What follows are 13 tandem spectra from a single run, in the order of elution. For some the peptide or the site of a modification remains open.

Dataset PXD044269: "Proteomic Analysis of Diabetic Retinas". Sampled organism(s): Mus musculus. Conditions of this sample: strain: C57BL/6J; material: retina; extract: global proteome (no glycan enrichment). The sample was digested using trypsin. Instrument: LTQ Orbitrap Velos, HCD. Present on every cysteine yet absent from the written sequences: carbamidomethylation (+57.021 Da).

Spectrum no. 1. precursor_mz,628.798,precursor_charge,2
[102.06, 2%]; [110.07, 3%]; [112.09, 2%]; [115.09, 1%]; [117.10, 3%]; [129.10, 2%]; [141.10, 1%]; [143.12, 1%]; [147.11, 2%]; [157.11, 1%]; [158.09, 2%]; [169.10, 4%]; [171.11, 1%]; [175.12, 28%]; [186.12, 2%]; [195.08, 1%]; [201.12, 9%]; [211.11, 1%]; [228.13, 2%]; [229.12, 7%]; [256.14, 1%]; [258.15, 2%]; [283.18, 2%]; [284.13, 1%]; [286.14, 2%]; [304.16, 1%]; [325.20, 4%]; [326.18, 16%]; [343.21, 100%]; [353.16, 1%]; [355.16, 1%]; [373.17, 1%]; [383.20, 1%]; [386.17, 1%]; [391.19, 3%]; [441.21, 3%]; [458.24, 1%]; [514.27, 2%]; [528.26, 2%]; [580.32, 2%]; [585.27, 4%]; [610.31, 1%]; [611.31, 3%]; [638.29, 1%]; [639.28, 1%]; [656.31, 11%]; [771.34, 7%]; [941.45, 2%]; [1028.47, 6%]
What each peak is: 175.12 (y1 +R), 304.16 (y2 +E), 391.19 (y3 +S), 528.26 (y4 +H), 585.27 (y5 +G), 656.31 (y6 +A), 771.34 (y7 +D), 386.17 (y7²⁺), 941.45 (y9 +GL), 1028.47 (y10 +S), 229.12 (b2 +VQ(+0.98)), 373.17 (b4 +SG), 158.09 (y1-NH3), 638.29 (y6-H2O), 639.28 (y6-NH3), 211.11 (b2-H2O), 355.16 (b4-H2O), 201.12 (a2), 286.14 (int(GLD)), 102.06 (E immonium), 110.07 (H immonium), 112.09 (R-NH3 immonium)
Putative IDs:
* VQ(+0.98)SGLDAGHSER, probability 0.98
Formula: C50H81N17O21
Calculated mass: 1255.5793 Da
Organism: Mus musculus
Order taken from the database: V1-Q2

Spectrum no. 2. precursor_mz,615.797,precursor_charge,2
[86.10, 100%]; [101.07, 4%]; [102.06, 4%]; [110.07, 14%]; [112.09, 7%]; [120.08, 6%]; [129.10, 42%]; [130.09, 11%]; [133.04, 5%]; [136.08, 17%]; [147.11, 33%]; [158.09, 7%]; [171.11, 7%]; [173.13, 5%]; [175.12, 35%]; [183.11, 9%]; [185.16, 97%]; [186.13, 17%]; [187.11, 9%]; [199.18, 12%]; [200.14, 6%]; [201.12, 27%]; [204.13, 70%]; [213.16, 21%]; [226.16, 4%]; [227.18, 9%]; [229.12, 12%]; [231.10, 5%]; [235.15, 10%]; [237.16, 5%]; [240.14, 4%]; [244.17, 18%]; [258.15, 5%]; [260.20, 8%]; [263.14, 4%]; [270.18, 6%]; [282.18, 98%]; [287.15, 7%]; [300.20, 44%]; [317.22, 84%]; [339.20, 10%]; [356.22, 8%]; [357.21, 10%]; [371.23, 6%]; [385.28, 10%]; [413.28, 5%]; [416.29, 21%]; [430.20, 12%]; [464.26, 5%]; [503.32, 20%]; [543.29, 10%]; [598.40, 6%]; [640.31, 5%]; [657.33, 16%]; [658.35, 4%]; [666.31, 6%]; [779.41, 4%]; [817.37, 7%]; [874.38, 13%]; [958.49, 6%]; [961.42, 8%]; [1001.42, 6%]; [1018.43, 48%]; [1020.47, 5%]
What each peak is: 175.12 (y1 +R), 430.20 (y4 +D(-18.01)SA), 543.29 (y5 +L), 657.33 (y6 +N), 817.37 (y7 +C), 874.38 (y8 +G), 961.42 (y9 +S), 1018.43 (y10 +G), 213.16 (b2 +VI), 270.18 (b3 +G), 357.21 (b4 +S), 158.09 (y1-NH3), 640.31 (y6-NH3), 1001.42 (y10-NH3), 339.20 (b4-H2O), 185.16 (a2), 86.10 (L/I immonium), 112.09 (R-NH3 immonium), 133.04 (C(cam) immonium)
Putative IDs:
* VIGSGCNLD(-18.01)SAR, probability 0.80
* VIGSGCNLDS(-18.01)AR, probability 0.05

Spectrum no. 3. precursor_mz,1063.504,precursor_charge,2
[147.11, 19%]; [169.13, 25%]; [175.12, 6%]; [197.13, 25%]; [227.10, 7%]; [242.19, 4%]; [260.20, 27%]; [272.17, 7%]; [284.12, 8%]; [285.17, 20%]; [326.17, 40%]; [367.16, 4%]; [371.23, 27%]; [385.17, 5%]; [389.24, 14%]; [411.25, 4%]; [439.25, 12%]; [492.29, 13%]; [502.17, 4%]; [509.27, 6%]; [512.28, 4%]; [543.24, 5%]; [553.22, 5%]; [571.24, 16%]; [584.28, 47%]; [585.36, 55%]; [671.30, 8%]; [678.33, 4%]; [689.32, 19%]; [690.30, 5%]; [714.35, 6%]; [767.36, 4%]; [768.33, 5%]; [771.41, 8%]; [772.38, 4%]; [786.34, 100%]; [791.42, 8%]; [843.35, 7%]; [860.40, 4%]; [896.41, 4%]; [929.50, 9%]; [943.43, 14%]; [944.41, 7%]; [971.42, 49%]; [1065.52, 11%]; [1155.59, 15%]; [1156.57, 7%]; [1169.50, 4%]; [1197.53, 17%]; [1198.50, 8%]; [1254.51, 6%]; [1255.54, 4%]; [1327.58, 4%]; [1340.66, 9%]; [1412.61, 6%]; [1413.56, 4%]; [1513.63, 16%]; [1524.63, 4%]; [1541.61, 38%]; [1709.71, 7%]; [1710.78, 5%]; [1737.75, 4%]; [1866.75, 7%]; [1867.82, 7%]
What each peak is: 147.11 (y1 +K), 260.20 (y2 +L), 389.24 (y3 +E), 585.36 (y5 +PV), 929.50 (y9), 1155.59 (y11 +PE), 1340.66 (y13 +GQ), 285.17 (b3 +GAR), 584.28 (b6 +PSD), 671.30 (b7 +S), 786.34 (b8 +N(+0.98)), 843.35 (b9 +G), 971.42 (b10 +Q), 1197.53 (b12 +PE), 1412.61 (b15 +GTG), 1737.75 (b18 +EPV), 242.19 (y2-H2O), 371.23 (y3-H2O), 768.33 (b8-H2O), 1524.63 (b16-NH3), 860.40 (b18-H2O²⁺), 169.13 (int(PV-CO)), 197.13 (int(PV)), 227.10 (int(PE)), 284.12 (int(PEG)), 326.17 (int(EPV)), 439.25 (int(PVEL)), 571.24 (int(PEGTGE))
Putative IDs:
* GARPSDSN(+0.98)GQPEGTGEPVELK, probability 0.99
Formula: C87H140N26O36
Calculated mass: 2124.9924 Da
Organism: Mus musculus
Order taken from the database: G1-R3, P4-D6, P11-E12, G13-G15, P17-V18

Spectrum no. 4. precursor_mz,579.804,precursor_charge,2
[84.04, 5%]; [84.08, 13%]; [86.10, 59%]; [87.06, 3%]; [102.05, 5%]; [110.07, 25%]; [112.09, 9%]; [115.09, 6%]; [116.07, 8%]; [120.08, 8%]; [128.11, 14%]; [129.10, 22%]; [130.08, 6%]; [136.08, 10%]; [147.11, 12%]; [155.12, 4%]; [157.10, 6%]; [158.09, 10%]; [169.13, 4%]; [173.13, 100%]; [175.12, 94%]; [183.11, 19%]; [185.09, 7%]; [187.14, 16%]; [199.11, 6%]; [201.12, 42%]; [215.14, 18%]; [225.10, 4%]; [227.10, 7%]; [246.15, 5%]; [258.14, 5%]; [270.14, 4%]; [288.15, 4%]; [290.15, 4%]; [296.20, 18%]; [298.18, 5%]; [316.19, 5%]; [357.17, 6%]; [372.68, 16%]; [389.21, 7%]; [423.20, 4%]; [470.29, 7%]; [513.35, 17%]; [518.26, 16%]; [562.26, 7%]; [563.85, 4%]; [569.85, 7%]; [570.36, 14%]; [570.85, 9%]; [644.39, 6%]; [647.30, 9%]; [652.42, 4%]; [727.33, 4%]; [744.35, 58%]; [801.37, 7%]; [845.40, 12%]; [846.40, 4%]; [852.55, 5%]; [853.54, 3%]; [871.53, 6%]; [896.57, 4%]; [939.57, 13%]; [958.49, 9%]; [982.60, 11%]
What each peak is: 175.12 (y1 +R), 389.21 (y3 +E(+14.02)A), 518.26 (y4 +E), 647.30 (y5 +E), 744.35 (y6 +P), 372.68 (y6²⁺), 845.40 (y7 +T), 423.20 (y7²⁺), 958.49 (y8 +L), 201.12 (b2 +VT), 158.09 (y1-NH3), 727.33 (y6-NH3), 183.11 (b2-H2O), 296.20 (b3-H2O), 173.13 (a2), 187.14 (int(TL-CO)), 199.11 (int(TP)), 215.14 (int(TL)), 227.10 (int(PE)), 316.19 (int(TLT)), 84.04 (E-H2O immonium), 86.10 (L/I immonium), 102.05 (E immonium), 112.09 (R-NH3 immonium)
Putative IDs:
* VTLTPEEE(+14.02)AR, probability 0.85
Formula: C49H83N13O19
Calculated mass: 1157.5928 Da
Organism: Mus musculus
Order taken from the database: V1-T2, E8-A9

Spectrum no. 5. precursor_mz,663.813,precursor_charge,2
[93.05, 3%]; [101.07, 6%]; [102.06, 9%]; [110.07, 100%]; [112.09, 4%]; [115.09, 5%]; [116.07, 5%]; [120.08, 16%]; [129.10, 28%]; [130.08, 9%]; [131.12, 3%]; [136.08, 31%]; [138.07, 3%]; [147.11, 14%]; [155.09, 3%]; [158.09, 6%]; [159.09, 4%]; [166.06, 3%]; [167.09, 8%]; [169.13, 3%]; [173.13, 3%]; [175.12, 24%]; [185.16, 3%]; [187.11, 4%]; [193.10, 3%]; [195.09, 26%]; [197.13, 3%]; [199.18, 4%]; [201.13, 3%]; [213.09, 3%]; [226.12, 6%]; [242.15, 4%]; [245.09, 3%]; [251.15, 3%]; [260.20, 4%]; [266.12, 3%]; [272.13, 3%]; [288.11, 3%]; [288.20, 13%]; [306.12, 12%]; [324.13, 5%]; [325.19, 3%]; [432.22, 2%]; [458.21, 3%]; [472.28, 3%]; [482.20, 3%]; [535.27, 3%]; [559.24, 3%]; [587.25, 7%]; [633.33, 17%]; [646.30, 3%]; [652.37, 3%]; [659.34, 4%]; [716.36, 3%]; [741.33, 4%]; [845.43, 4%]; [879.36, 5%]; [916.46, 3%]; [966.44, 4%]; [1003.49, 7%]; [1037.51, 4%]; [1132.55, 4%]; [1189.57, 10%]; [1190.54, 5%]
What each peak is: 175.12 (y1 +R), 432.22 (y3 +E(+14.02)N), 659.34 (y5 +NL), 845.43 (y6 +W), 916.46 (y7 +A), 1003.49 (y8 +S), 1132.55 (y9 +E), 1189.57 (y10 +G), 195.09 (b2 +HG), 324.13 (b3 +E), 482.20 (b5 +SA), 158.09 (y1-NH3), 306.12 (b3-H2O), 167.09 (a2), 102.06 (E immonium), 110.07 (H immonium), 112.09 (R-NH3 immonium), 159.09 (W immonium)
Putative IDs:
* HGESAWNLE(+14.02)NR, probability 0.85
Formula: C56H83N19O19
Calculated mass: 1325.6113 Da
Organism: Mus musculus
Order taken from the database: N7-L8, E9-N10

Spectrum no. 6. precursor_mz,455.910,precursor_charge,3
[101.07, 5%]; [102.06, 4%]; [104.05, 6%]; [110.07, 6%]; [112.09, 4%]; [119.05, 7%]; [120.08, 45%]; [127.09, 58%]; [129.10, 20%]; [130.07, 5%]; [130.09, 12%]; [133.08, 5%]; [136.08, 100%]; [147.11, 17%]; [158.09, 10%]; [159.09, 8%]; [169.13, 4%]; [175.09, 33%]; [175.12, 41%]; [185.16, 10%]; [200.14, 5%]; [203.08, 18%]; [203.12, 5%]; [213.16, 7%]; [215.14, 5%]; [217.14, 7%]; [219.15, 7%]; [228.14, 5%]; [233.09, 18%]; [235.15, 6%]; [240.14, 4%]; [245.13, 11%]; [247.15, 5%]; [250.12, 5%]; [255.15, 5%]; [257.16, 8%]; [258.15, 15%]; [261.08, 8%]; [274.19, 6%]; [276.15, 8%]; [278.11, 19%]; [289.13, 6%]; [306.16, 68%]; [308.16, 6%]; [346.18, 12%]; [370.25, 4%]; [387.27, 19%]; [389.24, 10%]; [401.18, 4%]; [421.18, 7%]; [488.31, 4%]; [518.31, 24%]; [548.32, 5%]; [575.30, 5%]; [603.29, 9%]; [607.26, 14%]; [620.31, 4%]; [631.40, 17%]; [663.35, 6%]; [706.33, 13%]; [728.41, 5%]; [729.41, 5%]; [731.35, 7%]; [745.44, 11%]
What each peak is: 147.11 (y1 +K), 276.15 (y2 +E), 389.24 (y3 +L), 488.31 (y4 +V), 603.29 (b5), 731.35 (b6 +Q), 129.10 (y1-H2O), 130.09 (y1-NH3), 258.15 (y2-H2O), 575.30 (a5), 101.07 (Q immonium), 102.06 (E immonium), 112.09 (R-NH3 immonium), 120.08 (F immonium)
Putative IDs:
* (+42.01)-AFRGEQFVLEK, probability 0.60

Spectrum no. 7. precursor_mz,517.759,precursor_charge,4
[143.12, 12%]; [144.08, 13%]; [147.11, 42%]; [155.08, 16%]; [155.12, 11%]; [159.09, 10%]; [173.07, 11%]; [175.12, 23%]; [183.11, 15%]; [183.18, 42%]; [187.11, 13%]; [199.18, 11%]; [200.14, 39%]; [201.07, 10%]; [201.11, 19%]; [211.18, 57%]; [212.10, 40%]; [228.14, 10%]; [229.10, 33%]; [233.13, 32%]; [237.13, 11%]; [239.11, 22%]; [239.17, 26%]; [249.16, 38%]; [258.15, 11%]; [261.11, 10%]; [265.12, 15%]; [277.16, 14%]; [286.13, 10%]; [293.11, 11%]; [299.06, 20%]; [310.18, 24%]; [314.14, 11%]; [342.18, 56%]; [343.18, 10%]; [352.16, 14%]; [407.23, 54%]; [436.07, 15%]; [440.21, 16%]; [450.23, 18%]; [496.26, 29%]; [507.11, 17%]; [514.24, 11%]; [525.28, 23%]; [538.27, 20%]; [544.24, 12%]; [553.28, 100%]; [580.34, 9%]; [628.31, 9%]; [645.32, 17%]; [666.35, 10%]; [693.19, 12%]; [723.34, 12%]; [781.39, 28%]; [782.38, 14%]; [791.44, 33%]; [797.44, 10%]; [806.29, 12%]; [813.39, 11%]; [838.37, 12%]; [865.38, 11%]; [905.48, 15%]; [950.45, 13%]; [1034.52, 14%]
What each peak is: none made
Putative IDs: no reliable match

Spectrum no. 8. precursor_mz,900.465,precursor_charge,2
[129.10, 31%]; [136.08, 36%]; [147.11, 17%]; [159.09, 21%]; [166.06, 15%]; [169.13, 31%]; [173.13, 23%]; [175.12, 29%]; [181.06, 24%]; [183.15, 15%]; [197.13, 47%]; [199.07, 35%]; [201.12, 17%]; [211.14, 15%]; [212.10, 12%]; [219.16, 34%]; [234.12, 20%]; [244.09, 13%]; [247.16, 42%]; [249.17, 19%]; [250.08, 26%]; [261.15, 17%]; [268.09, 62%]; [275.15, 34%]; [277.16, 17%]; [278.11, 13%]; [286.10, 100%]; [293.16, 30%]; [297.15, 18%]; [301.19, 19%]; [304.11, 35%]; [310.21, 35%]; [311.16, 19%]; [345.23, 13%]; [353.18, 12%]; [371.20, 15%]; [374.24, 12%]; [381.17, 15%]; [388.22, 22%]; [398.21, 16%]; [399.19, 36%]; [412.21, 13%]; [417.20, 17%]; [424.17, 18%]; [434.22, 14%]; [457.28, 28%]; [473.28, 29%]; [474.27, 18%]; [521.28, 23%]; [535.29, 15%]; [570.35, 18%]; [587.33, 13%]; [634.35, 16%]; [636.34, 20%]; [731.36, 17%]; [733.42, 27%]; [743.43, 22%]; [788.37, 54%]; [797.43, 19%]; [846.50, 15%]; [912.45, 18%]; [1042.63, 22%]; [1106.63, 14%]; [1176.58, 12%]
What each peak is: 147.11 (y1 +K), 261.15 (y2 +N), 374.24 (y3 +L), 521.28 (y4 +M(+15.99)), 634.35 (y5 +I), 797.43 (y6 +Y), 1106.63 (y9 +PVI), 304.11 (b3 +(+42.01)-SSS), 417.20 (b4 +I), 129.10 (y1-H2O), 1042.63 (y9-CH4SO), 199.07 (b2-H2O), 286.10 (b3-H2O), 399.19 (b4-H2O), 310.21 (int(PVI)), 473.28 (int(PVIY)), 136.08 (Y immonium)
Putative IDs:
* (+42.01)-SSSIYNPVIYIM(+15.99)LNK, probability 0.90
Formula: C82H130N18O25S
Calculated mass: 1798.9175 Da
Organism: Mus musculus
Order taken from the database: S1-S3, Y5-N6, P7-I9

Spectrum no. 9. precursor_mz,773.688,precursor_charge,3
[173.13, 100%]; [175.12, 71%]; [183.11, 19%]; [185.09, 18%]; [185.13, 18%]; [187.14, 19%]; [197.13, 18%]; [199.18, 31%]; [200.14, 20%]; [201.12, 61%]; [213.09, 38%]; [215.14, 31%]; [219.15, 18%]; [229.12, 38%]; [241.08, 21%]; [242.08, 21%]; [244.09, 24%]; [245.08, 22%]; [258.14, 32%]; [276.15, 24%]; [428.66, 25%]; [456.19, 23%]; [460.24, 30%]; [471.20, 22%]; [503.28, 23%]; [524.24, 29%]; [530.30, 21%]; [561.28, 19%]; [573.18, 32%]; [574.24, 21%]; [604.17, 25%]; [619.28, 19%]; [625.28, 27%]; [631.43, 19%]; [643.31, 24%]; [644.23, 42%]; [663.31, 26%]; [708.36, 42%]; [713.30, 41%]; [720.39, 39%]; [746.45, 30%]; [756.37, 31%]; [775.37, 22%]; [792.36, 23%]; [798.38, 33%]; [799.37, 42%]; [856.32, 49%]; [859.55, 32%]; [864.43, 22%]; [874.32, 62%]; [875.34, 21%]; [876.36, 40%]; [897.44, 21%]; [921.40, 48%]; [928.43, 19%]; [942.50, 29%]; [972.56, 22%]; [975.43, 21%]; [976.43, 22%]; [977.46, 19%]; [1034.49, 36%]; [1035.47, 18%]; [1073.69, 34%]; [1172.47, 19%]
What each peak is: 276.15 (y2 +EK), 503.28 (y5 +GGL), 663.31 (y6 +C), 792.36 (y7 +E), 921.40 (y8 +E), 1034.49 (y9 +I), 644.23 (b6), 874.32 (b8 +ET), 1172.47 (b11 +IAN), 258.14 (y2-H2O), 977.46 (y18-H2O²⁺), 856.32 (b8-H2O)
Putative IDs:
* M(+15.99)AED(-18.01)QAETIANLIEECGGLEK, probability 0.25
* M(+15.99)AE(-18.01)DQAETIANLIEECGGLEK, probability 0.10

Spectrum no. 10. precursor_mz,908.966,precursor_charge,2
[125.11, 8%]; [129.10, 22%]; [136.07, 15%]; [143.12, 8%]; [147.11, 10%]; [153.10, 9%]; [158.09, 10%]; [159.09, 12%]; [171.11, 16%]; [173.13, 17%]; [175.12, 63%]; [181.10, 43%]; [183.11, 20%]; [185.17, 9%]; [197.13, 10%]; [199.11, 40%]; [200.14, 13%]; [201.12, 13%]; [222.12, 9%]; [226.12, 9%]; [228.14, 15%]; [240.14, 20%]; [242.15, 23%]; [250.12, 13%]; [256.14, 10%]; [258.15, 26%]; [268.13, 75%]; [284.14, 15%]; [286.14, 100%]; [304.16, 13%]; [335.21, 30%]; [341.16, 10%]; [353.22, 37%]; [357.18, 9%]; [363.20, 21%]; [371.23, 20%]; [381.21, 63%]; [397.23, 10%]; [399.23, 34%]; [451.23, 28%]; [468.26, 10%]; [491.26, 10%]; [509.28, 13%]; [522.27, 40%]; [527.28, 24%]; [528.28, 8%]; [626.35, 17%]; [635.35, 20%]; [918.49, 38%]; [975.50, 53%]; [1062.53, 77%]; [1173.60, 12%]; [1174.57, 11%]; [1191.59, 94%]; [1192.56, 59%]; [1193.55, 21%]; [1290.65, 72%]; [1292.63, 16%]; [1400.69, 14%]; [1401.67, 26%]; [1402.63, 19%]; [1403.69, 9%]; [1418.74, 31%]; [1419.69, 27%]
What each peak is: 175.12 (y1 +R), 304.16 (y2 +E), 451.23 (y3 +F), 522.27 (y4 +A), 635.35 (y5 +L), 918.49 (y7 +PW), 975.50 (y8 +G), 1062.53 (y9 +S), 1191.59 (y10 +E), 1290.65 (y11 +V), 199.11 (b2 +(+42.01)-VG), 286.14 (b3 +S), 399.23 (b4 +I), 527.28 (b5 +Q), 626.35 (b6 +V), 158.09 (y1-NH3), 1400.69 (y12-H2O), 1401.67 (y12-NH3), 181.10 (b2-H2O), 268.13 (b3-H2O), 381.21 (b4-H2O), 509.28 (b5-H2O), 171.11 (a2), 258.15 (a3), 371.23 (a4), 173.13 (int(SI-CO)), 183.11 (int(SI-H2O)), 200.14 (int(QV-CO)), 201.12 (int(SI)), 228.14 (int(QV)), 242.15 (int(IQ)), 256.14 (int(PW-CO)), 284.14 (int(PW)), 341.16 (int(GPW)), 397.23 (int(PWL)), 468.26 (int(PWLA)), 159.09 (W immonium)
Putative IDs:
* (+42.01)-VGSIQVESGPWLAFER, probability 0.85
Formula: C83H125N21O25
Calculated mass: 1815.9155 Da
Organism: Mus musculus
Order taken from the database: V1-G2, P10-W11

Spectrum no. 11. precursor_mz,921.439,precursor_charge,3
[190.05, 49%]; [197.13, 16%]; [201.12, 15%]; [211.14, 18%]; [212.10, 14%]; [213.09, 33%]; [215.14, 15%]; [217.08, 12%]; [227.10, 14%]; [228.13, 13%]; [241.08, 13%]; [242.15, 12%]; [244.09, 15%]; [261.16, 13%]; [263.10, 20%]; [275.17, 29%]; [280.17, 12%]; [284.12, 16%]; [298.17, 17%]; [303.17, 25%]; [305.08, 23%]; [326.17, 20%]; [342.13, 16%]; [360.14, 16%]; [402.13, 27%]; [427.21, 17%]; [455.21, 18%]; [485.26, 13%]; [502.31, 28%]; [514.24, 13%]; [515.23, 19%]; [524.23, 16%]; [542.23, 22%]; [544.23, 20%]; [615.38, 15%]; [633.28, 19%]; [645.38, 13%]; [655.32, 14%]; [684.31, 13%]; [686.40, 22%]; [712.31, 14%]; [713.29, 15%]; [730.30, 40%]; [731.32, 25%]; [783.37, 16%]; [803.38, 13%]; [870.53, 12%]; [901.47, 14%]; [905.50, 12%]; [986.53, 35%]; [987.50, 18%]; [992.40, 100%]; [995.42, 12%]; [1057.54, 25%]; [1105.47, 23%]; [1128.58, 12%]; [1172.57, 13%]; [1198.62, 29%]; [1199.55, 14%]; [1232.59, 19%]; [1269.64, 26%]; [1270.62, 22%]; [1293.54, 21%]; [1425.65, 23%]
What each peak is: 645.38 (y6), 986.53 (y9 +PED), 1057.54 (y10 +A), 1172.57 (y11 +D), 1269.64 (y12 +P), 992.40 (b8), 1105.47 (b9 +L), 1293.54 (b11 +MG), 360.14 (b3-H2O), 544.23 (b5-H2O), 684.31 (b6-CH4SO), 730.30 (b6-H2O), 242.15 (int(AGI)), 284.12 (int(PDA)), 298.17 (int(LSP)), 342.13 (int(PED))
Putative IDs:
* M(+15.99)VMPSWFD(-18.01)LMGLSPDAPEDEAGIKK, probability 0.25

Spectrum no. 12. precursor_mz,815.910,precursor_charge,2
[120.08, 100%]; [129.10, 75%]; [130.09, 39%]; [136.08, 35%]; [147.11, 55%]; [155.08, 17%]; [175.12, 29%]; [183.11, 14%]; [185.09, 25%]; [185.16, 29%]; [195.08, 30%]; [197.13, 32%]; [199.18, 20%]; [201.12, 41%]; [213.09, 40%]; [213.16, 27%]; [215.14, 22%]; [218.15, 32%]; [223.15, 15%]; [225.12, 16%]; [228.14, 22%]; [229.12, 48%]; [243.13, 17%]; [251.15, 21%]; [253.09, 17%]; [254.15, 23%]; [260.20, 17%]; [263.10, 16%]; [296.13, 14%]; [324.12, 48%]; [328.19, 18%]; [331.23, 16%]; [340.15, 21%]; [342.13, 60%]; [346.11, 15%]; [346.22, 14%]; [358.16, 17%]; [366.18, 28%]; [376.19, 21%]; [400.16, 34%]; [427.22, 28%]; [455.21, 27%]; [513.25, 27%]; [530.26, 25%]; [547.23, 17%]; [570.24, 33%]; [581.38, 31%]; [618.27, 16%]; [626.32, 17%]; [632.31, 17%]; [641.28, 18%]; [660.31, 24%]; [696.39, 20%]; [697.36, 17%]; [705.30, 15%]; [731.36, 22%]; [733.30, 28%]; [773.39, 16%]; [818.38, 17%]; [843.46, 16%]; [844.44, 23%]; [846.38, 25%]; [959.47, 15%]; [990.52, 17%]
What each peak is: 147.11 (y1 +K), 218.15 (y2 +A), 331.23 (y3 +L), 581.38 (y5 +HL), 696.39 (y6 +D), 843.46 (y7 +F), 213.09 (b2 +(-18.01)-ET), 342.13 (b3 +E), 455.21 (b4 +L), 570.24 (b5 +D), 641.28 (b6 +A), 129.10 (y1-H2O), 130.09 (y1-NH3), 201.12 (y2-NH3), 195.08 (b2-H2O), 324.12 (b3-H2O), 185.09 (a2), 427.22 (a4), 340.15 (int(ELD-H2O)), 358.16 (int(ELD)), 366.18 (int(DHL)), 400.16 (int(FDH)), 513.25 (int(FDHL)), 120.08 (F immonium)
Putative IDs:
* (-18.01)-ETELDAFFDHLLAK, probability 0.75

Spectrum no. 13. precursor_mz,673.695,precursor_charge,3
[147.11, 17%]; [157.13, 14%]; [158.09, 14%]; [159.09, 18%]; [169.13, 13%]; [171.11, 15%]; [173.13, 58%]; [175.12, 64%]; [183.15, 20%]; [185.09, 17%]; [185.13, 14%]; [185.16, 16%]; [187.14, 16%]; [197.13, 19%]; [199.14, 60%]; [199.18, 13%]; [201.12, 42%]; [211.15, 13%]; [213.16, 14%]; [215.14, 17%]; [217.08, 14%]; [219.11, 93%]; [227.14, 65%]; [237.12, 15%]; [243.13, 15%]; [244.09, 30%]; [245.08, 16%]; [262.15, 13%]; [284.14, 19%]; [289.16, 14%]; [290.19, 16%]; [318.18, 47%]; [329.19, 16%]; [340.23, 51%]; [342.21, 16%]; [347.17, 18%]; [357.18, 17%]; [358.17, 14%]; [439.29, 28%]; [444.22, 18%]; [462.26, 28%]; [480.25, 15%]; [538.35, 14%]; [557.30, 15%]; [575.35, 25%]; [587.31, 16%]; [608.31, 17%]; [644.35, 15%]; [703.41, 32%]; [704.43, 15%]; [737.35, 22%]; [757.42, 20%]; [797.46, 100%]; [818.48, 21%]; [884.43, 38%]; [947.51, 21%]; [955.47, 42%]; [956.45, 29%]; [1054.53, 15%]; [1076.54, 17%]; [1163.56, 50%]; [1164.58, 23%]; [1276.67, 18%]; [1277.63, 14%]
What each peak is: 175.12 (y1 +R), 480.25 (y4 +SAF), 608.31 (y5 +Q), 737.35 (y6 +E), 884.43 (y7 +F), 955.47 (y8 +A), 1054.53 (y9 +V), 227.14 (b2 +(+26.02)-SL), 340.23 (b3 +I), 439.29 (b4 +V), 538.35 (b5 +V), 158.09 (y1-NH3), 199.14 (a2), 318.18 (int(VAF)), 159.09 (W immonium)
Putative IDs:
* (+26.02)-SLIVVSGPWVAFEQSAFR, probability 0.85
Calculated mass: 2018.0625 Da
Organism: Mus musculus
Order taken from the database: S1-L2, S6-W9, S15-F17